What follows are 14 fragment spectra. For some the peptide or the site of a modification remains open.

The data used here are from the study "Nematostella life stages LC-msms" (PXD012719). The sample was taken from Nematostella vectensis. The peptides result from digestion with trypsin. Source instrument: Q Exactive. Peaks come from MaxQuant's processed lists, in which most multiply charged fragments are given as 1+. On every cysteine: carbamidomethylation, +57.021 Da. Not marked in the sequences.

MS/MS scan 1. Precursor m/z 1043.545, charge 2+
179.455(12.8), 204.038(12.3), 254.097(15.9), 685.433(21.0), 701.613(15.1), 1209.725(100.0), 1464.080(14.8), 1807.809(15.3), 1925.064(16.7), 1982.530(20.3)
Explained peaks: no assignments
Rank 1: unidentified

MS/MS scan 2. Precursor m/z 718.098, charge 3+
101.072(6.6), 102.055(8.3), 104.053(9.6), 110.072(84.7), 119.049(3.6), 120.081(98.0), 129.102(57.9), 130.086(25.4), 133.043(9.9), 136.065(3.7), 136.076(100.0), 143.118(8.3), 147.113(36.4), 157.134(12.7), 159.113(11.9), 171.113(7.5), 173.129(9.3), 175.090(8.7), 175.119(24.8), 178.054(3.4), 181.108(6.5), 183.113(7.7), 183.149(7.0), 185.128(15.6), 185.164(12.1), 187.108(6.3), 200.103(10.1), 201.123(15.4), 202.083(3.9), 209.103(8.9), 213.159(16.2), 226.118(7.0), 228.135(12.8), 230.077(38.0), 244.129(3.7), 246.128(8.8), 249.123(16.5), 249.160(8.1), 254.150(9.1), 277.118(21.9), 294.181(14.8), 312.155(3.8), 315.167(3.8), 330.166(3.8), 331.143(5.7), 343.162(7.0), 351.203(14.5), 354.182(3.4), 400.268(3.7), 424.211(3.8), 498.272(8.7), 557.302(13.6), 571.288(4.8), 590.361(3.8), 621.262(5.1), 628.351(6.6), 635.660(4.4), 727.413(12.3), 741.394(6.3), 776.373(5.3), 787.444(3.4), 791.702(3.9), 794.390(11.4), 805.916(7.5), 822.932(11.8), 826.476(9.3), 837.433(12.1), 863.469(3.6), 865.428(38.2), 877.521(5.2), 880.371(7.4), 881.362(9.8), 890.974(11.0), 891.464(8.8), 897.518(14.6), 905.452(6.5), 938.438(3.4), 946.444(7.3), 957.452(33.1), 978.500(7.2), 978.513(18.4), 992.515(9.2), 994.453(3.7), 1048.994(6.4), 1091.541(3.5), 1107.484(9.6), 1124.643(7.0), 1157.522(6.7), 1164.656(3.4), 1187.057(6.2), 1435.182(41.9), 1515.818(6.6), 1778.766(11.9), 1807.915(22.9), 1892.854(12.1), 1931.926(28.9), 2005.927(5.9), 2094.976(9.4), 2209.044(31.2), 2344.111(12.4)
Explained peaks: no assignments
Rank 1: no peptide assigned

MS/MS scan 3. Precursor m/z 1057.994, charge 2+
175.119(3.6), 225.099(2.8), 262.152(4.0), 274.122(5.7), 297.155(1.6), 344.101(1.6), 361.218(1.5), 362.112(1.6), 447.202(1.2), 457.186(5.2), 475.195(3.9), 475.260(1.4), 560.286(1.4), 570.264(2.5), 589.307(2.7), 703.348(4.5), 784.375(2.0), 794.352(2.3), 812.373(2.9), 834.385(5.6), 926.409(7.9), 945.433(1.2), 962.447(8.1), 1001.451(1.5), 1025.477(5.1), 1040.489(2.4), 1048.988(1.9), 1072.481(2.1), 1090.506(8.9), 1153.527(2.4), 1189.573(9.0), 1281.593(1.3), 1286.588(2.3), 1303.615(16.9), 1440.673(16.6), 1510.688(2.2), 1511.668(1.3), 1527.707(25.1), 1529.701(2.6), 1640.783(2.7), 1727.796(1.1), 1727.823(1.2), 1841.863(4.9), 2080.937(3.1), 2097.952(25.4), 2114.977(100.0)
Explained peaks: no assignments
Rank 1: unknown

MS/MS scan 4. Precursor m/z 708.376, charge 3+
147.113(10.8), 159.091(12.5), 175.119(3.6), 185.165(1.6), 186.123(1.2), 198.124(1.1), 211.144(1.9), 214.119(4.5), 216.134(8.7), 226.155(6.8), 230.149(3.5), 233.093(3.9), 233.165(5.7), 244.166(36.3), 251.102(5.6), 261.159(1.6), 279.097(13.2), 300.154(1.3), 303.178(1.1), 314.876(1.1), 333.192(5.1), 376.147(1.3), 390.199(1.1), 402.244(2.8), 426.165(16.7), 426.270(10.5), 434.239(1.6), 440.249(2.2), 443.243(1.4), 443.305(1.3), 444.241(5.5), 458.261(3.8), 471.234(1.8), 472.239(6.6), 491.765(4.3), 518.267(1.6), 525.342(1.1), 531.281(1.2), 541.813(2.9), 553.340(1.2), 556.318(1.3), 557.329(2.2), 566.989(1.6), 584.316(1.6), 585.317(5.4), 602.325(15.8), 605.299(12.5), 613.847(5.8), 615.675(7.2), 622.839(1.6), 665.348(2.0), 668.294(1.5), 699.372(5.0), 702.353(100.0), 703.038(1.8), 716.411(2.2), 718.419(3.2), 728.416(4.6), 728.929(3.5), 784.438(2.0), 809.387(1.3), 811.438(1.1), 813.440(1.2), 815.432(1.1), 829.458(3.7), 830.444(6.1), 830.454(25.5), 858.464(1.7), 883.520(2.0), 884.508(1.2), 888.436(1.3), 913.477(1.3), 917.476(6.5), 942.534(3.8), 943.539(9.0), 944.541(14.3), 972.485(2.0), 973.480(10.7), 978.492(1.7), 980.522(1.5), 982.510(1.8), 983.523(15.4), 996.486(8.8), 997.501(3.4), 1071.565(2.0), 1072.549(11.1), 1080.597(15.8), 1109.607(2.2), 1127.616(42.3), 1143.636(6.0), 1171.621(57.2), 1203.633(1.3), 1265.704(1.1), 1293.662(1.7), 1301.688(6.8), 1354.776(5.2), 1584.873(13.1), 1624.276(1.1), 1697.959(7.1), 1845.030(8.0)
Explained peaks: no assignments
Rank 1: unknown

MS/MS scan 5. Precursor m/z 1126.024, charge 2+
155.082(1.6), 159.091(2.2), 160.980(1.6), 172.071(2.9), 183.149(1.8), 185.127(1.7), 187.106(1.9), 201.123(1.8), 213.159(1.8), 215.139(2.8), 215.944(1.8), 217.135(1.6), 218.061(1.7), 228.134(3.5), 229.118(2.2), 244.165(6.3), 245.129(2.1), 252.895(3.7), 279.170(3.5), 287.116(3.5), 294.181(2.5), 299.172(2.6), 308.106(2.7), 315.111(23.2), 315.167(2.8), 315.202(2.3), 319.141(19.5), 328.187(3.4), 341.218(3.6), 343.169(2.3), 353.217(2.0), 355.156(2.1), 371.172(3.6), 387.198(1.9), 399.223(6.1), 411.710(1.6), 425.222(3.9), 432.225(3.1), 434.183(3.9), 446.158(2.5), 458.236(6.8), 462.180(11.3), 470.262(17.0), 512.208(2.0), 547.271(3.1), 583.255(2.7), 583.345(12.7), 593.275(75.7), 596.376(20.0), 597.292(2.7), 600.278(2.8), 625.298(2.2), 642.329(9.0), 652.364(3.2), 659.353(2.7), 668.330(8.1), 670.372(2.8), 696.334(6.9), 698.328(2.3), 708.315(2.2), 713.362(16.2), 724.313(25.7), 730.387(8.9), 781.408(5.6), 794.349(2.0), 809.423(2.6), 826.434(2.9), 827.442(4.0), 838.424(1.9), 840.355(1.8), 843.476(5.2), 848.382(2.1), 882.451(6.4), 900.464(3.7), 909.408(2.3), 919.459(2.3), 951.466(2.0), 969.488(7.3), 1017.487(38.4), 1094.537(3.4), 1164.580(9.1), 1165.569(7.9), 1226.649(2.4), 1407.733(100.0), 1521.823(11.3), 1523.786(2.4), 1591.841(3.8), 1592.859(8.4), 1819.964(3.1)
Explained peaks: no assignments
Rank 1: unknown

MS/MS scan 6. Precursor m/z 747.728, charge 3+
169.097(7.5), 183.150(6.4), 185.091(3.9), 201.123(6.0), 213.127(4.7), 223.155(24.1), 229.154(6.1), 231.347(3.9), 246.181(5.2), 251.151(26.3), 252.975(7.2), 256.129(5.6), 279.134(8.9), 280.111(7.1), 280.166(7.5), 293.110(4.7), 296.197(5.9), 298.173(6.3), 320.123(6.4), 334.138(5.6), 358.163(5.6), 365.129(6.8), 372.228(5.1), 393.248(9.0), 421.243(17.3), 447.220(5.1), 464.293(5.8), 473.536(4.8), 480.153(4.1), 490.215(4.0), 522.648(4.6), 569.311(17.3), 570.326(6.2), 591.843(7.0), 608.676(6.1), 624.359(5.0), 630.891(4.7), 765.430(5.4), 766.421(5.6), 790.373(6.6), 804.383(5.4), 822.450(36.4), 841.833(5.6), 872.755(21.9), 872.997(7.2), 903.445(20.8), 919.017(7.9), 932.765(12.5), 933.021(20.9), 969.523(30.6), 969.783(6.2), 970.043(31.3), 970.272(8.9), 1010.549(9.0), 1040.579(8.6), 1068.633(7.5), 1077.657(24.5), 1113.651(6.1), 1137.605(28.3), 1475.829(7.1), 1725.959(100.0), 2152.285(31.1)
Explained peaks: no assignments
Rank 1: unknown

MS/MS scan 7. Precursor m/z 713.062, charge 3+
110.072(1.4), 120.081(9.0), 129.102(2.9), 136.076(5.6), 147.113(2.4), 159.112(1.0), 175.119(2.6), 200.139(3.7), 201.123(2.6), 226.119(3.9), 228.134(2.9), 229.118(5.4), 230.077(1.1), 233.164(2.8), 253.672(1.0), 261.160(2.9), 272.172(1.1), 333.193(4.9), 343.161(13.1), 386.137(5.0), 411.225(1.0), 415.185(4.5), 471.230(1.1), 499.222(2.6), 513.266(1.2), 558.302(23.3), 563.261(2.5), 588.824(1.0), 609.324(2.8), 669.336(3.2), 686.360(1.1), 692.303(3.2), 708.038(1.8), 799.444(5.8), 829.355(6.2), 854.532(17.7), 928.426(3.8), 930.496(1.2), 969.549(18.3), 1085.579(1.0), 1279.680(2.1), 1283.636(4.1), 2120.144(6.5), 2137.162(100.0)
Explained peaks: no assignments
Rank 1: no reliable match

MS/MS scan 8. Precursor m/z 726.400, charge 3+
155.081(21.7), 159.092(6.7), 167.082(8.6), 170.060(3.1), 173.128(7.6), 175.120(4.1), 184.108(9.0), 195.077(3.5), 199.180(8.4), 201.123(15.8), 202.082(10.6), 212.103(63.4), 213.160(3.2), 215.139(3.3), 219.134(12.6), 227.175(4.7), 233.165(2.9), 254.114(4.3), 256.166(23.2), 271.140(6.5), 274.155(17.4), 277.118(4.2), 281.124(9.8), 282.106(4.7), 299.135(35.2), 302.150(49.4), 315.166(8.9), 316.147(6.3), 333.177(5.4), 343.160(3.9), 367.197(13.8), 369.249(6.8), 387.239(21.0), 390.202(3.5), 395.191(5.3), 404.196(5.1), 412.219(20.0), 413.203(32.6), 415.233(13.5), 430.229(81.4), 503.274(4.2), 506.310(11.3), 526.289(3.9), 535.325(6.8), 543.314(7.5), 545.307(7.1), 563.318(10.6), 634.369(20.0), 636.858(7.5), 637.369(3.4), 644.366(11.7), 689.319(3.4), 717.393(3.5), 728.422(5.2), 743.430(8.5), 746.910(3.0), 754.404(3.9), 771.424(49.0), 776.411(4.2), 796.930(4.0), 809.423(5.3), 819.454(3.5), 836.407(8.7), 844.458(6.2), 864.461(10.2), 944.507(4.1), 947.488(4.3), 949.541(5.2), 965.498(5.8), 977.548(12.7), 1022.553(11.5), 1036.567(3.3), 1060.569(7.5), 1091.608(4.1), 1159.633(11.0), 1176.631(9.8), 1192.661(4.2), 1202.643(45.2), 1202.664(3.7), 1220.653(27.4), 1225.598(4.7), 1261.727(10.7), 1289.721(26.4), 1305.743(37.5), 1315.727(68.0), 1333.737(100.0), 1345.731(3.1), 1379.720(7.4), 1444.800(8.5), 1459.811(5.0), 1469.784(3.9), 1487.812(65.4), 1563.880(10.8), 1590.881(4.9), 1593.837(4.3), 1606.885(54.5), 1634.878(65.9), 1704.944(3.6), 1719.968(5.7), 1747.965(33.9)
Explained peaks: no assignments
Rank 1: none found

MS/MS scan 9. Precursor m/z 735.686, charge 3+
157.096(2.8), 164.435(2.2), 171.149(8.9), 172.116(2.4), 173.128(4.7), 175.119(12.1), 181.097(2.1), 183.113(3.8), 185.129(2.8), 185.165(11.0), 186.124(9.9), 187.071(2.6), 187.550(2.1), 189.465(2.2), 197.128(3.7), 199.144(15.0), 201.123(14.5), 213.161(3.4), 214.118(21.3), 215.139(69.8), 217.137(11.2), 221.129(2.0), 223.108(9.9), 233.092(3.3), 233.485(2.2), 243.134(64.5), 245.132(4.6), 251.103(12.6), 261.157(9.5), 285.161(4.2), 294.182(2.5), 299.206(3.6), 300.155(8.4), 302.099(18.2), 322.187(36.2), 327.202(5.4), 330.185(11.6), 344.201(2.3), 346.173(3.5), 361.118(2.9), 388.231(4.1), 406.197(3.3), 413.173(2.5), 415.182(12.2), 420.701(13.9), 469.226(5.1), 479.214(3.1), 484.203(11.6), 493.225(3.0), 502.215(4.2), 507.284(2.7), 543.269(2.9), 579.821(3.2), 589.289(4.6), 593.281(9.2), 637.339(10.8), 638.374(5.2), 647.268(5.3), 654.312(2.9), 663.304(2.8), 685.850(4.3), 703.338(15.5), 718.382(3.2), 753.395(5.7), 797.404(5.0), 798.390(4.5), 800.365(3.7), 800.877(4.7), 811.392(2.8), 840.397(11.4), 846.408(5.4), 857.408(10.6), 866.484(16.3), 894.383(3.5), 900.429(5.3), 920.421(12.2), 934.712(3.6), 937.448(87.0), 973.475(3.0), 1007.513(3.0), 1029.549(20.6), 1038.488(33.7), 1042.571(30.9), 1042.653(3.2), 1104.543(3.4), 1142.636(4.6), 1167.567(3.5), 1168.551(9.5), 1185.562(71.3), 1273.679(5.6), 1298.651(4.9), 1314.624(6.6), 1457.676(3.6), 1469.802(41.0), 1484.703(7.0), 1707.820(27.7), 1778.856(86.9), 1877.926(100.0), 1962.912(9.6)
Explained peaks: no assignments
Rank 1: no reliable match

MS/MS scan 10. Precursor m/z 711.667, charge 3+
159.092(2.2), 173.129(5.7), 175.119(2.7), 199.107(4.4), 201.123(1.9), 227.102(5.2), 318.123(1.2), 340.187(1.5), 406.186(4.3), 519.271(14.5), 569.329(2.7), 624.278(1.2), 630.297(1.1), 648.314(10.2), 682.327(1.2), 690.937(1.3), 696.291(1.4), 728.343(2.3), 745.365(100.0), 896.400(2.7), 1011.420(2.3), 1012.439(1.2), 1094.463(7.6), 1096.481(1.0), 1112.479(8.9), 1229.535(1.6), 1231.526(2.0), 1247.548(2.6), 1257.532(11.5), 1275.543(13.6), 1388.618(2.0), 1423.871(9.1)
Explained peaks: no assignments
Rank 1: no reliable match

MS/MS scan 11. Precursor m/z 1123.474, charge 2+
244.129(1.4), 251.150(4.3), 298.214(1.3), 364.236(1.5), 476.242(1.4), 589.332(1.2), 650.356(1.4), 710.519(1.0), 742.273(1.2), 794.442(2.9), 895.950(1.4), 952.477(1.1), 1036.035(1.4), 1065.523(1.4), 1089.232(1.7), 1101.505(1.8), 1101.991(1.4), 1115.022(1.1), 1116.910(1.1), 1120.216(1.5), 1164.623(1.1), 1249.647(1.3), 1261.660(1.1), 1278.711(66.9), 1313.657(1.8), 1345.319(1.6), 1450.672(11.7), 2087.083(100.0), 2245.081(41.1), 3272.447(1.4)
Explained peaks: no assignments
Rank 1: no reliable match

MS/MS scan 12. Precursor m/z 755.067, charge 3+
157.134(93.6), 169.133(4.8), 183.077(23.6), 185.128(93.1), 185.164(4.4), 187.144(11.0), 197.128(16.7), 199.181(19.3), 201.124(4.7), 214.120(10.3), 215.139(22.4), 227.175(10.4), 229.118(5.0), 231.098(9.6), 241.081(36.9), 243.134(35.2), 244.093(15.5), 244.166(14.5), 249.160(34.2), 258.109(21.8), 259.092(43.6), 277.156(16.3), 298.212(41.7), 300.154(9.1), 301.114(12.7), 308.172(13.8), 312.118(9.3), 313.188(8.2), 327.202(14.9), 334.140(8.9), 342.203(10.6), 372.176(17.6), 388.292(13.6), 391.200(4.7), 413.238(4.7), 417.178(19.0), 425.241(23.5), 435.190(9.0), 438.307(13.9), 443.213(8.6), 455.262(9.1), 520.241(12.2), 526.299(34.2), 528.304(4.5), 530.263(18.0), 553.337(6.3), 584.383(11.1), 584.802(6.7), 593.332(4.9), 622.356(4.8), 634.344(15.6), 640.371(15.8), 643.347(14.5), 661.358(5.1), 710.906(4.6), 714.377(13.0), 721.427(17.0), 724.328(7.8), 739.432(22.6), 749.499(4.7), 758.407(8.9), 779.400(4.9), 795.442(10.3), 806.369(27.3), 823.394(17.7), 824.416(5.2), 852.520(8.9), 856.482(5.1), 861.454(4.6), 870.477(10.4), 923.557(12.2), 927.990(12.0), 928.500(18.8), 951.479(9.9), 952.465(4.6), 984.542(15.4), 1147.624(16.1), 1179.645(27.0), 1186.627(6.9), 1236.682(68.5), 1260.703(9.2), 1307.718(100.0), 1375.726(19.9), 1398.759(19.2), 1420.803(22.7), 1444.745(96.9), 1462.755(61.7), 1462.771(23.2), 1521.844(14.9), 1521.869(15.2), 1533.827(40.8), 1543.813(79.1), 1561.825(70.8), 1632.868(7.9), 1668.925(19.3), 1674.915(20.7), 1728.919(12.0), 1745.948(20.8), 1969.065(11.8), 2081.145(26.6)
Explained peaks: no assignments
Rank 1: unidentified

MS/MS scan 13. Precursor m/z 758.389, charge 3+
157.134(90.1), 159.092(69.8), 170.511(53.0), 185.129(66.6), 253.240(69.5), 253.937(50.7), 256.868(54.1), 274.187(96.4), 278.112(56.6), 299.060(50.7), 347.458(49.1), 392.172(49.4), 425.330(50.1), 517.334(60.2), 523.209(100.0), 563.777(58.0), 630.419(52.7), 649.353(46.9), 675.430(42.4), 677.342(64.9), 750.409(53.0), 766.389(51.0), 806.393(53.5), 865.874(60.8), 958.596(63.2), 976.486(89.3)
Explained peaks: no assignments
Rank 1: no peptide assigned

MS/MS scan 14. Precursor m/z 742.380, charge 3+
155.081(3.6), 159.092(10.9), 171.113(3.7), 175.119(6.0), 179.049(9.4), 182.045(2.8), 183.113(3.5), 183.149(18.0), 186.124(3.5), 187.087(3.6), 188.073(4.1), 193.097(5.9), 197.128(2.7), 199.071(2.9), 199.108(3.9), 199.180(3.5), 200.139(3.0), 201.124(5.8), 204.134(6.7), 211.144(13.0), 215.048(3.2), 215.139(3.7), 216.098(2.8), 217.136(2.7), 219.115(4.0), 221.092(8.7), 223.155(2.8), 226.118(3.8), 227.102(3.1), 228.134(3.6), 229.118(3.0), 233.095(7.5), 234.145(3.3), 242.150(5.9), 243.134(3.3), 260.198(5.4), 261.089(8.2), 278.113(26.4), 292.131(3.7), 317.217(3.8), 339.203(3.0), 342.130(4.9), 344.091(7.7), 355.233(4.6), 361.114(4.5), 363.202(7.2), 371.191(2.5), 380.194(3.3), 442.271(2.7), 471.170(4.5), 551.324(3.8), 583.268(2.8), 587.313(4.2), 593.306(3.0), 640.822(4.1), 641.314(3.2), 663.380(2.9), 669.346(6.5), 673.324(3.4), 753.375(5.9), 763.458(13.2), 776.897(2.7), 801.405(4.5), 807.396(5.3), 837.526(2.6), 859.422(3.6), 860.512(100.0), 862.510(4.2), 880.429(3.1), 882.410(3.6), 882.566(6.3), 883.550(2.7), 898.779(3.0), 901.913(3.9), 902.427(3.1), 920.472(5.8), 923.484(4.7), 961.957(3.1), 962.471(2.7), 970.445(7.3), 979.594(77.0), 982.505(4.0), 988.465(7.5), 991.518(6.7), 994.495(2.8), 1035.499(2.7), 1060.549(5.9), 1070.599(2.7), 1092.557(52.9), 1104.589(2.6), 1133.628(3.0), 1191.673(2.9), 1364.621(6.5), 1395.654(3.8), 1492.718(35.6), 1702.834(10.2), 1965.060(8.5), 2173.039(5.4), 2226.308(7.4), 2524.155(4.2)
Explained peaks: y1 175.119 | a2 233.095 | b2 261.089 | y6 763.458 | y7 860.512 | y10 1133.628 | y17 1965.060
Rank 1: MEPLISEEYSSVPPIQLHR
Assignment confidence: 30%